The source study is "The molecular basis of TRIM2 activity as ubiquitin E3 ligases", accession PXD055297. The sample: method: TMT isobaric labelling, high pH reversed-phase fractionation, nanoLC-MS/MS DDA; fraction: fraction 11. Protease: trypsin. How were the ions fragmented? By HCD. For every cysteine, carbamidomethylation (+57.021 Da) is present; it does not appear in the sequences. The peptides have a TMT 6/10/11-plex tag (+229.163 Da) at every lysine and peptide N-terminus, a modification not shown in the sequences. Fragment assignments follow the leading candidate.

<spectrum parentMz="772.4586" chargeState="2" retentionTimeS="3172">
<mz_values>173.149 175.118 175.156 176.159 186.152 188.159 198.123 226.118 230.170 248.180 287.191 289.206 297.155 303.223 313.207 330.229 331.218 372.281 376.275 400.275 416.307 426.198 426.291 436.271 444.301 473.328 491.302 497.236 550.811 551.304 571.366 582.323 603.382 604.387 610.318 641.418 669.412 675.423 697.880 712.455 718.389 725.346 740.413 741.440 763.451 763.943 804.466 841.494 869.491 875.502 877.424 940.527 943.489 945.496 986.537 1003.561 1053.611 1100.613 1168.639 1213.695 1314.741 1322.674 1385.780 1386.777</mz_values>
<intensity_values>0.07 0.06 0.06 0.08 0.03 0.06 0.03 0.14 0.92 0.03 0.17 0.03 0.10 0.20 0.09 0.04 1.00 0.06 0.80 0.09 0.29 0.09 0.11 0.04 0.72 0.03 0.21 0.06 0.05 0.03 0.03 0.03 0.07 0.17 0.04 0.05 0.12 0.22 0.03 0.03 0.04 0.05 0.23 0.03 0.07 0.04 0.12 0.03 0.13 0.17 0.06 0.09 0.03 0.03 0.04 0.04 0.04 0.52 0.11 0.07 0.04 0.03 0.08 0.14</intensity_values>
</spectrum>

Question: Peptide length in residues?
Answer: A total of 10 residues.

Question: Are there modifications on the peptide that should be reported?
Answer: None.

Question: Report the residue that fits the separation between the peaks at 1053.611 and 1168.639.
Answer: The residue matching the gap of 115.028 is aspartate (D), residue mass 115.027.

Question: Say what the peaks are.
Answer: y1 +K (376.275), y2 +D (491.302), y3 +L (604.387), y4 +A (675.423), y5 +E (804.466), y6 +A (875.502), y7 +Q (1003.561), y8 +P (1100.613), y8^2 (550.811), y9 +L (1213.695), b1 +T (331.218), b2 +L (444.301), b4 +PQ (669.412), b6 +AE (869.491), b7 +A (940.527), b8 +L (1053.611), b9 +D (1168.639), y7-NH3 (986.537), b2-H2O (426.291), a1 (303.223), a2 (416.307), a4 (641.418), a6 (841.494), precursor-H2O^2 (763.451), precursor-NH3^2 (763.943), internal PQ-CO (198.123), internal PQ (226.118), internal PQA (297.155), internal PQAE (426.198), internal PQAEA (497.236), internal PQAEAL (610.318), cleaved tag (230.170)

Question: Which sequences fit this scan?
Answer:
1. TLPQAEALDK (99%)

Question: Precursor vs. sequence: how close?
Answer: Error in ppm: +0.2 (calculated m/z 772.4584).

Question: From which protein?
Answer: GTP:AMP phosphotransferase AK3, mitochondrial (Ak3, Q9WTP7, Mus musculus), residues 95 to 104.

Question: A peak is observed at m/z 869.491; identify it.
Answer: What appears at m/z 869.491 is b6, namely the first 6 residues (TLPQAE), charge 1+.

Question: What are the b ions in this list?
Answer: b1, b2, b4, b6, b7, b8 and b9.